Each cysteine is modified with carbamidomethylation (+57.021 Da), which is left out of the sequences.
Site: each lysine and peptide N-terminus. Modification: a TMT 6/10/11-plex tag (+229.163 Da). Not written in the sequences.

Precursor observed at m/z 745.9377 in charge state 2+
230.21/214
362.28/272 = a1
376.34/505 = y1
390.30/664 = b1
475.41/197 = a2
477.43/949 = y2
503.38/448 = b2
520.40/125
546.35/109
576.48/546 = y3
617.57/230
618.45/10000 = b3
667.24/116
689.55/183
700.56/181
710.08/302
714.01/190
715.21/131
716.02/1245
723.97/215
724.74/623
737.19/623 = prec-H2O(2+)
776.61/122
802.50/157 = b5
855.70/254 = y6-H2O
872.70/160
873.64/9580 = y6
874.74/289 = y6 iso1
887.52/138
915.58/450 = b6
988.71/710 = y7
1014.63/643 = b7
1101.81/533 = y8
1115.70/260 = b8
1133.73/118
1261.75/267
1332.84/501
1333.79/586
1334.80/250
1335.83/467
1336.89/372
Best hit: CLDPSLVTK (99%)
PTMs: only the fixed ones | Calculated monoisotopic mass: 1489.8580 Da | Error: +1.9 ppm | Share of listed intensity explained: 80% | Bonds covered: 7 of 8 | Source protein: Signal recognition particle subunit SRP68 (SRP68, Q9UHB9) | Position in protein: 562-570 | Organism: Homo sapiens | Neutral mass: 1489.861 Da | Cleavage: one end was not made by the enzyme

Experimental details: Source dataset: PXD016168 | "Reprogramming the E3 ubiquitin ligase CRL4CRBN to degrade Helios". Species of origin: Homo sapiens. Protein digestion was performed with trypsin. The spectra come from Orbitrap Fusion Lumos, and fragmentation was by CID. Fragment m/z values are accurate only to about 0.5.